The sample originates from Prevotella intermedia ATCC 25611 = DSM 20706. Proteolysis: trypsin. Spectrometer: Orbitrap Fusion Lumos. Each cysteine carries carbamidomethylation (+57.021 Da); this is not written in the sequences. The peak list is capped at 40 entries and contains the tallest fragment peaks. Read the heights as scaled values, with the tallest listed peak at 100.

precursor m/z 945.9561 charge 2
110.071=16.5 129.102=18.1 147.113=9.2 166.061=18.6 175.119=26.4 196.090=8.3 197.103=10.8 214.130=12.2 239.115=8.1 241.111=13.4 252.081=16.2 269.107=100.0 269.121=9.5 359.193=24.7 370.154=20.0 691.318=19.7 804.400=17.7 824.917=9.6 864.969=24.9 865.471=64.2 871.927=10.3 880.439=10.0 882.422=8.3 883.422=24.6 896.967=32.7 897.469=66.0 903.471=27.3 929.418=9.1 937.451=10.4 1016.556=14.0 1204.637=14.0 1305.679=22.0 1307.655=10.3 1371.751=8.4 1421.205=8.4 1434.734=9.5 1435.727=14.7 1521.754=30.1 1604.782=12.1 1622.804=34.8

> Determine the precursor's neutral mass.
Neutral mass: 1889.898 Da; formula: (m/z − 1.00728) × 2.

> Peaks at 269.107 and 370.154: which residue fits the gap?
The separation is 101.047, consistent with threonine (T) at residue mass 101.048.

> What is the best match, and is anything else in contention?
1. MHTSETSTIVITHYDR (confident)

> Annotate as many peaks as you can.
175.12 = y1, 691.32 = y5, 804.40 = y6, 903.47 = y7, 1016.56 = y8, 1204.64 = y10, 1305.68 = y11, 1434.73 = y12, 1521.75 = y13, 1622.80 = y14, 880.44 = y15^2+, 269.11 = b2, 370.15 = b3, 1604.78 = y14-H2O, 871.93 = y15-NH3^2+, 241.11 = a2, 937.45 = precursor-NH3^2+, 239.12 = int(HT), 110.07 = imm. H, 1435.73 = y12 isotope

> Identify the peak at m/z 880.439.
The annotation at m/z 880.439 is y15^2+, which stands for the last 15 residues (HTSETSTIVITHYDR), charge 2+.

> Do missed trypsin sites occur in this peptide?
No site was missed.

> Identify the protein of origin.
Fe-S cluster assembly ATPase SufC (sufC, A0A2D3NC24), residues 191 to 206.

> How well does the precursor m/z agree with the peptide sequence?
The mass error is +1.8 ppm, as the calculated m/z is 945.9544.